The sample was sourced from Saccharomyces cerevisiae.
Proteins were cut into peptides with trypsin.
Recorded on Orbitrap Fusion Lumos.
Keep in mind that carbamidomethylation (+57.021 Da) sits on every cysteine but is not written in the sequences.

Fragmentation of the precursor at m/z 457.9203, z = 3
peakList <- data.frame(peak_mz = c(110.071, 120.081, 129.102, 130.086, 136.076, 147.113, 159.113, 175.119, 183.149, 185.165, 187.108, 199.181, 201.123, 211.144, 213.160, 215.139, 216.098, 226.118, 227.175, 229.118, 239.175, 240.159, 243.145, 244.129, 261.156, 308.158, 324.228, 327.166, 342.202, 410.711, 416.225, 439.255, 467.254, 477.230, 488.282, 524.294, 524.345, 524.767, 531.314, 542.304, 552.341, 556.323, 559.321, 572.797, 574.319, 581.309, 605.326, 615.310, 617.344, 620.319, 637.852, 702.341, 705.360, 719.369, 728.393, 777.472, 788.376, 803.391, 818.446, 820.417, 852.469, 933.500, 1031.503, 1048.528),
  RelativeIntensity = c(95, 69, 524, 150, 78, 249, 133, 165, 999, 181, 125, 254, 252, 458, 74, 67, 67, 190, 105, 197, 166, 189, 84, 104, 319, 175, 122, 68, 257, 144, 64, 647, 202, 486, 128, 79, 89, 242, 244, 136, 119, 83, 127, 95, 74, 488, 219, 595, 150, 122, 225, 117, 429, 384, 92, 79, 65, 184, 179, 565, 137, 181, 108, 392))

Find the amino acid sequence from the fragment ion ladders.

Precursor m/z 457.9203 at 3+ works out to 1370.739 Da neutral mass.

y ladder (C-terminus first), start = water + proton (19.018):
y1 147.113: +128.095 = K
y2 261.156: +114.043 = N
y4 477.230: +216.074 = a gap that could be D + T, or E + S
y5 605.326: +128.096 = K
y6 719.369: +114.043 = N
y7 820.417: +101.048 = T
y8 933.500: +113.083 = L/I
y9 1048.528: +115.028 = D
From the last y ion to the intact peptide (MH+): 323.22 = a gap (residues unknown)

Here is the b series, read from the N-terminus and starting from a proton (1.007):
b2 211.144: +210.137 = a gap that could be L/I + P
b3 324.228: +113.084 = L/I
b4 439.255: +115.027 = D
b5 552.341: +113.086 = L/I

These steps get as far as (210.137 Da)LDLTNK(216.074 Da)NK, leaving the gaps open. L is written for L/I.

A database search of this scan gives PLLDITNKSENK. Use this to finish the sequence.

- PL: calculated 210.137, observed 210.137
- SE: calculated 216.075, observed 216.074
Its calculated mass is 1370.741 Da, and the precursor gives 1370.739.

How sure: 99%
Marked peaks: 129.102 -> y1-H2O; 130.086 -> y1-NH3; 147.113 -> y1; 183.149 -> a2; 199.181 -> internal-LL-CO; 201.123 -> internal-LD-CO; 211.144 -> b2; 215.139 -> internal-IT; 216.098 -> internal-TN; 227.175 -> internal-LL; 229.118 -> internal-LD; 243.145 -> y2-H2O; 244.129 -> y2-NH3; 261.156 -> y2; 324.228 -> b3; 342.202 -> internal-LLD; 410.711 -> y7++; 439.255 -> b4; 467.254 -> y8++; 477.230 -> y4; 524.345 -> a5; 524.767 -> y9++; 552.341 -> b5; 572.797 -> y10-NH3++; 581.309 -> y10++; 605.326 -> y5; 637.852 -> y11++; 702.341 -> y6-NH3; 719.369 -> y6; 803.391 -> y7-NH3; 820.417 -> y7; 933.500 -> y8; 1031.503 -> y9-NH3; 1048.528 -> y9